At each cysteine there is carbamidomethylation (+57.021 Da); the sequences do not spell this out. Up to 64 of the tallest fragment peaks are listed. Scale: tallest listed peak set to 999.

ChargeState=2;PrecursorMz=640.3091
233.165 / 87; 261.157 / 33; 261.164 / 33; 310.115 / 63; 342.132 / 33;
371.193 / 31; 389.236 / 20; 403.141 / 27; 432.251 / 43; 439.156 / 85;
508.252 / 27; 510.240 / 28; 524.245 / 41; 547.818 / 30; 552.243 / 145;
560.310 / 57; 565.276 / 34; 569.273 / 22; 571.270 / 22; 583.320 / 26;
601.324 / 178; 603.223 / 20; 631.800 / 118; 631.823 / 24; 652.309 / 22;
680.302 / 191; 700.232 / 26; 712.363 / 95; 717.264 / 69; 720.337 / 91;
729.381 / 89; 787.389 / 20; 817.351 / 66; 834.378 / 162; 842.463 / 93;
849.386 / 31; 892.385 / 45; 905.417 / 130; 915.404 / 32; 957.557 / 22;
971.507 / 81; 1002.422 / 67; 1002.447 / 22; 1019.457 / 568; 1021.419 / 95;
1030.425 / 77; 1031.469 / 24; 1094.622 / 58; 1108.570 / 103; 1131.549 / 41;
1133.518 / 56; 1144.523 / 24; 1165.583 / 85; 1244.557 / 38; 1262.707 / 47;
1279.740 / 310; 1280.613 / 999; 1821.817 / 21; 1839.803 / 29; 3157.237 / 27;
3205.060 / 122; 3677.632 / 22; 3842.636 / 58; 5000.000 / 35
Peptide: FINANCQEVGK
Reliability: 99%
Elemental formula: C54H86N16O18S | Monoisotopic mass: 1278.6027 Da | Cleavages seen: 7 of 10 | Neutral mass: 1278.604 Da | Residues whose order the peaks leave open: F1-I2, E8-G10
Ions assigned: 233.165 = a2; 261.157 = b2; 403.141 = int NCQ; 432.251 = y4; 510.240 = y9^2; 560.310 = y5; 631.800 = p-NH3^2; 720.337 = y6; 817.351 = y7-NH3; 834.378 = y7; 905.417 = y8; 1002.422 = y9-NH3; 1019.457 = y9; 1133.518 = b10
Probably mixed in: DGHELQPDEIK (2+), giving 310.115 = b3; 439.156 = b4; 552.243 = b5; 601.324 = y5; 680.302 = b6; 729.381 = y6; 842.463 = y7; 892.385 = b8; 971.507 = y8; 1021.419 = b9; 1108.570 = y9; 1165.583 = y10

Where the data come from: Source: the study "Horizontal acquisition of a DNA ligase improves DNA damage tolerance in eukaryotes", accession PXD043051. The sample under study is from Adineta vaga. Experimental condition: material: whole animal soluble protein extract. For digestion, trypsin was used. The peptides were measured on timsTOF Pro.